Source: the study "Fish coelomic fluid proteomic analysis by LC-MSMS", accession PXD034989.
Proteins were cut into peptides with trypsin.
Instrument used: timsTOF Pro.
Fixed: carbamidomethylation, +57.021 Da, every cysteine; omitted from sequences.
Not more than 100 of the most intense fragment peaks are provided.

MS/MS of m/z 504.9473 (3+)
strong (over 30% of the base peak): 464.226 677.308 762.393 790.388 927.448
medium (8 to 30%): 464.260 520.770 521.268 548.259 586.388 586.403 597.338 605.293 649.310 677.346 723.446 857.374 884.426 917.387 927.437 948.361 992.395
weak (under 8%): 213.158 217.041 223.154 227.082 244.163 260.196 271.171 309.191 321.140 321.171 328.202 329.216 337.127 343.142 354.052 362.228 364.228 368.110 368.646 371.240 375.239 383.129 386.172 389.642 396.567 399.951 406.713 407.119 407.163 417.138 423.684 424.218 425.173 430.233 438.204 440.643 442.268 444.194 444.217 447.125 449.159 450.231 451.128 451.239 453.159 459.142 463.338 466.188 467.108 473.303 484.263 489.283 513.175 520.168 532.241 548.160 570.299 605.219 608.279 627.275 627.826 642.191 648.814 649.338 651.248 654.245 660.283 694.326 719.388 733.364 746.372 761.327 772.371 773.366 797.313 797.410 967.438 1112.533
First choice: RYPMELHIVNIK (99%)
Share of listed intensity explained: 50% | Precursor neutral mass: 1511.820 Da | Order not fixed by the main ion series: R1-Y2, P3-M4, I11-K12
Fragment matches: 213.16: internal IV, 260.20: y2, 362.23: y6^2, 464.23: b7^2, 464.26: internal HIVN, 473.30: y4, 520.77: b8^2, 548.26: b4, 570.30: b9^2, 586.39: y5, 597.34: y10^2, 608.28: internal PMELH, 649.31: a5, 660.28: b5-NH3, 677.31: b5, 723.45: y6, 762.39: a6, 772.37: b6-H2O, 773.37: b6-NH3, 790.39: b6, 927.45: b7